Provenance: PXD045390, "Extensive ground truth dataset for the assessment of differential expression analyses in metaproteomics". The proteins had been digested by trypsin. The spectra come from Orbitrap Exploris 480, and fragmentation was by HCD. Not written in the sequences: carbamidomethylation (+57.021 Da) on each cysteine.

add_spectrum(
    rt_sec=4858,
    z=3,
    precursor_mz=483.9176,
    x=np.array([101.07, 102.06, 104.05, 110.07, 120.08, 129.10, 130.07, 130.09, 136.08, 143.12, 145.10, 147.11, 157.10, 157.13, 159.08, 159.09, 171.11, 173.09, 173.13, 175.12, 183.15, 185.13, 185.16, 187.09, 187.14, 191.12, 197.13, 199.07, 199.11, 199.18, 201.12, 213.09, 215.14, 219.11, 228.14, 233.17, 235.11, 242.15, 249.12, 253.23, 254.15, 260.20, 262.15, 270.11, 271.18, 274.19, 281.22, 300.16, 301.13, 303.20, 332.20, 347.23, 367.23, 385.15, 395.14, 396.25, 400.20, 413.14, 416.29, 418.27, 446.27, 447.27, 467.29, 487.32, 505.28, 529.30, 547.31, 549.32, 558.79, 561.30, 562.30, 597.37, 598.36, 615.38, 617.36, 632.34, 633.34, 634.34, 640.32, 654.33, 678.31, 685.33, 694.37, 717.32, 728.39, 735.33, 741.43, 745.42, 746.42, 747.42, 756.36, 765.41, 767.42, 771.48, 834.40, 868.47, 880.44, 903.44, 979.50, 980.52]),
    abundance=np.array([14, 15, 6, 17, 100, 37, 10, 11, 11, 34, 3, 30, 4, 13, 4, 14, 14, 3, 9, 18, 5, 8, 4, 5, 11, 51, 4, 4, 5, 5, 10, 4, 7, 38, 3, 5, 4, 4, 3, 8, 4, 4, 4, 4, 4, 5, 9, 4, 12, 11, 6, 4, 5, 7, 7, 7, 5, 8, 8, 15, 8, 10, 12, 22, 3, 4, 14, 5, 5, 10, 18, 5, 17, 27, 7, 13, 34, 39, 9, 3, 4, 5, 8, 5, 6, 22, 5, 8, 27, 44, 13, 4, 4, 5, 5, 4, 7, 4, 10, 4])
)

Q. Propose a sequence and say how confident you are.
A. GLYHVDAFEASLK
Probability correct: 0.99
Runners-up: none found

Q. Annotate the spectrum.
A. immonium E = 102.06 | immonium H = 110.07 | immonium F = 120.08 | y1-H2O = 129.10 | y1-NH3 = 130.09 | immonium Y = 136.08 | a2 = 143.12 | y1 = 147.11 | b2 = 171.11 | y4-NH3^2 = 201.12 | y2 = 260.20 | y3 = 347.23 | YHV internal = 400.20 | y4 = 418.27 | y5-H2O = 529.30 | y5 = 547.31 | y10^2 = 558.79 | y11^2 = 640.32 | b6 = 685.33 | y6 = 694.37 | b7 = 756.36 | y7 = 765.41 | y8 = 880.44 | b8 = 903.44 | y9 = 979.50

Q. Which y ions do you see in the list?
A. y1, y2, y3, y4, y5, y6, y7, y8, y9, y10 and y11.

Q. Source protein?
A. Transmembrane beta (1-->2) glucan biosynthesis protein (ndvB, Q1MAB2, Rhizobium johnstonii), residues 715 to 727 (shared; other genes: 16).

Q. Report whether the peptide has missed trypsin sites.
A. Zero missed sites.